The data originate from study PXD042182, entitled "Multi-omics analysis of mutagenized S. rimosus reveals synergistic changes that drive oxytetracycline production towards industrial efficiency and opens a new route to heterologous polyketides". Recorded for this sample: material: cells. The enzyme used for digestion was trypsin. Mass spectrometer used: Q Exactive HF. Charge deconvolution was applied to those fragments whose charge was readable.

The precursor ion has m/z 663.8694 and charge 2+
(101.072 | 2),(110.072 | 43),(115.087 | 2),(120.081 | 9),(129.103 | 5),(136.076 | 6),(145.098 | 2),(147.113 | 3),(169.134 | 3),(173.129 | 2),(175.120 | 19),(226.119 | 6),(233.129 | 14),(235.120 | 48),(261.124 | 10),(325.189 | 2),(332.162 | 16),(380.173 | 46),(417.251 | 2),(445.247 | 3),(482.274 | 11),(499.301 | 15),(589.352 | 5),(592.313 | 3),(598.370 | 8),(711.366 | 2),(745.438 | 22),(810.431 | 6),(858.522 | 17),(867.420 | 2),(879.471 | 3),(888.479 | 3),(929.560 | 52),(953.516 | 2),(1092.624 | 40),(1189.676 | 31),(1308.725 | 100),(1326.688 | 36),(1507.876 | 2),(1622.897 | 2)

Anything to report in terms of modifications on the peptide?
Modifications to report: none.

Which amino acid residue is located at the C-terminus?
R = arginine.

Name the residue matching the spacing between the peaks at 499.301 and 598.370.
The gap equals 99.069 and corresponds to valine (V), which has a residue mass of 99.068.

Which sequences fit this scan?
* HPYALFVPQVR (almost certain, 99%)

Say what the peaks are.
- 101.072: Imm-Q
- 110.072: Imm-H
- 120.081: Imm-F
- 136.076: Imm-Y
- 175.120: y(1)
- 226.119: int(PQ)
- 233.129: int(PY-CO)
- 235.120: b(2)
- 261.124: int(PY)
- 325.189: int(VPQ)
- 332.162: int(PYA)
- 380.173: b(3)-H2O
- 445.247: int(PYAL)
- 482.274: y(4)-NH3
- 499.301: y(4)
- 592.313: int(PYALF)
- 598.370: y(5)
- 711.366: b(6)-H2O
- 745.438: y(6)
- 810.431: b(7)-H2O
- 858.522: y(7)
- 929.560: y(8)
- 1092.624: y(9)
- 1189.676: y(10)

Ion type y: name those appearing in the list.
y1, y4, y5, y6, y7, y8, y9 and y10.

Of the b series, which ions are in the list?
b2.

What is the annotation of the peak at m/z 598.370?
You are looking at y(5) at m/z 598.370, which corresponds to the last 5 residues (VPQVR), charge 1+.